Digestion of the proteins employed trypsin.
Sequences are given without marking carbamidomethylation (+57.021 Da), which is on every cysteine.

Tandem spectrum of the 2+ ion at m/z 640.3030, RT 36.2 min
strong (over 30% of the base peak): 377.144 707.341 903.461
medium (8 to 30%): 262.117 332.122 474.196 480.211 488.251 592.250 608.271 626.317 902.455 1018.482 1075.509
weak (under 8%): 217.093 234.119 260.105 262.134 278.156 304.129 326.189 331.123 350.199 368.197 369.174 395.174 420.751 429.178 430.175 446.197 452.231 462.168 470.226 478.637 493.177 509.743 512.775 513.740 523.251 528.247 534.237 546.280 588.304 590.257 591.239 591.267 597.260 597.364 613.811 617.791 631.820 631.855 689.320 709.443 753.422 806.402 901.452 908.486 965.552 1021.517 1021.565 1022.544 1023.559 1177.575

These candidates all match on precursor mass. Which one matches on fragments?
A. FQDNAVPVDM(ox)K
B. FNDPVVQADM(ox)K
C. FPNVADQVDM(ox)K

B fits best. Series b and y, matched ions: 0 for A, 11 for B and 0 for C.

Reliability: secure
Identified fragments:
480.211 → y4
608.271 → y5
707.341 → y6
806.402 → y7
903.461 → y8
452.231 → y8++
1018.482 → y9
509.743 → y9++
262.117 → b2
377.144 → b3
474.196 → b4
590.257 → y5-H2O
591.239 → y5-NH3
689.320 → y6-H2O
234.119 → a2